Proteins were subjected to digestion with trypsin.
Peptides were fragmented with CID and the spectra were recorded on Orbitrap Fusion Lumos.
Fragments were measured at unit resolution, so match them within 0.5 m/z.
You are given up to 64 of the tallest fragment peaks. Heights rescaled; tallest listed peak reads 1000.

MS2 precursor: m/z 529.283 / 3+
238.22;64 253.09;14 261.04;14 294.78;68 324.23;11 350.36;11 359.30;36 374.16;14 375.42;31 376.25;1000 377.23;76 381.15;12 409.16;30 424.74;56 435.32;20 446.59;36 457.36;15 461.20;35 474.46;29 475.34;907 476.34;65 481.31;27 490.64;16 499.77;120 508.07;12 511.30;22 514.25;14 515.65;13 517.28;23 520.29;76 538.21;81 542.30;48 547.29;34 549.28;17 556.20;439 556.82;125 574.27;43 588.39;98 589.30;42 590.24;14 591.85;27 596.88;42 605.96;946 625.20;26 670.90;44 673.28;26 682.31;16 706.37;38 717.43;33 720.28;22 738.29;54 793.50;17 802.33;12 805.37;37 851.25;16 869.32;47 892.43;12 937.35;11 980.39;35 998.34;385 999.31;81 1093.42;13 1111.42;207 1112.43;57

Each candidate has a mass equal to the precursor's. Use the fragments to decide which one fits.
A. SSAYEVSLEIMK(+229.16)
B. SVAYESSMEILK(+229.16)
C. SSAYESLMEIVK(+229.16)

C fits best. Looking at matched b and y ions, we get 8 for A, 2 for B and 18 for C.

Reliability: confident
Peaks accounted for:
- y2++, 238.22
- y3++, 294.78
- y1, 376.25
- y1 isotope, 377.23
- b4, 409.16
- y5++, 424.74
- y2, 475.34
- y2 isotope, 476.34
- y6++, 481.31
- b9++, 499.77
- b5, 538.21
- b10-H2O++, 547.29
- b10++, 556.20
- y3, 588.39
- b11-H2O++, 596.88
- b11++, 605.96
- b6, 625.20
- y9++, 670.90
- y10++, 706.37
- y4, 717.43
- b7-H2O, 720.28
- b7, 738.29
- b8, 869.32
- b9-H2O, 980.39
- b9, 998.34
- b9 isotope, 999.31
- b10, 1111.42
- b10 isotope, 1112.43